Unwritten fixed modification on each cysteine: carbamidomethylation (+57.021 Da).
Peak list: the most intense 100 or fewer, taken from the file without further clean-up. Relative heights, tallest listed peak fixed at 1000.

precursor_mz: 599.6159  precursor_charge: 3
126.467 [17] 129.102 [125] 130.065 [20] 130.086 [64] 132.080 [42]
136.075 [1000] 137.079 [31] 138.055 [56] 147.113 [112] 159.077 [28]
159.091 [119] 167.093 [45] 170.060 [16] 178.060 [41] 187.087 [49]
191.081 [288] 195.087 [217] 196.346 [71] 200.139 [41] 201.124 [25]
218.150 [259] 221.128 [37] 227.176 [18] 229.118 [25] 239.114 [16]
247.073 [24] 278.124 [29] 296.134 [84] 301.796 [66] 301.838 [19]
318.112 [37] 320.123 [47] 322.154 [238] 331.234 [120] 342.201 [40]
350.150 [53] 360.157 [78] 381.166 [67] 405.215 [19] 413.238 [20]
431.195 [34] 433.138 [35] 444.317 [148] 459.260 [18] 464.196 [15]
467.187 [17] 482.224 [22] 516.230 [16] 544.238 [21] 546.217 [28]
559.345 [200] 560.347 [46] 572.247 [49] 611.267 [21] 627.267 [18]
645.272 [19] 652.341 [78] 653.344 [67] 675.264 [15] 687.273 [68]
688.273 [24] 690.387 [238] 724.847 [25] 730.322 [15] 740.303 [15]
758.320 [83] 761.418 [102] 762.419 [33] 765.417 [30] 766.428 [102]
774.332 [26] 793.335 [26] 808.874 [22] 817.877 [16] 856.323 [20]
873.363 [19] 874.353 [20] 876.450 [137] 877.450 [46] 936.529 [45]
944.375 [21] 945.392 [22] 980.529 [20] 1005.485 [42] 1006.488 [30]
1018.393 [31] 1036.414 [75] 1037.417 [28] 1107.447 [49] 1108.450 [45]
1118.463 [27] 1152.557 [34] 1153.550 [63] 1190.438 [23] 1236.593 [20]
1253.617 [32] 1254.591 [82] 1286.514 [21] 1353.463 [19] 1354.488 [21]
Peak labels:
147.113,y1+ +K
218.150,y2+ +A
331.234,y3+ +I
444.317,y4+ +L
559.345,y5+ +D
690.387,y6+ +M
761.418,y7+ +A
876.450,y8+ +D
1005.485,y9+ +E
1152.557,y10+ +F
1253.617,y11+ +T
350.150,b2+ +YW
544.238,b4+ +GH
645.272,b5+ +T
1036.414,b8+ +FED
1107.447,b9+ +A
129.102,y1-H2O+
130.086,y1-NH3+
200.139,y2-H2O+
201.124,y2-NH3+
1236.593,y11-NH3+
808.874,y14-NH3++
627.267,b5-H2O+
774.332,b6-H2O+
1018.393,b8-H2O+
322.154,a2+
167.093,internal GH-CO
195.087,internal GH
227.176,internal LI
229.118,internal DL
239.114,internal HT
247.073,internal MD
278.124,internal GHT-H2O
296.134,internal GHT
318.112,internal DAM
342.201,internal DLI
360.157,internal MDL
381.166,internal WGH
413.238,internal DLIA
431.195,internal AMDL
433.138,internal DAMD
136.075,Y immonium
159.091,W immonium
137.079,Y immonium isotope
560.347,y5+ isotope
762.419,y7+ isotope
877.450,y8+ isotope
1006.488,y9+ isotope
1037.417,b8+ isotope
1108.450,b9+ isotope
ID: YWGHTFEDAMDLIAK (confidence 0.99)
Elemental formula: C83H117N19O24S
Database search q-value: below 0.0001
Protein match: Citrate synthase (SMACR_02401, A0A8S8ZFM5)
Location: 199-213
Protein's organism: Sordaria macrospora
Measured neutral mass: 1795.826 Da
Peptide ends: one end was not made by the enzyme

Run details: The sample originates from Sordaria macrospora. Sample details: strain: R19027 (wild type); genotype: wild type; genome: PRJNA391581; material: mycelium; time: 7 days; medium: BMM liquid medium; method: trypsin digestion, pH 8. For digestion, trypsin was used.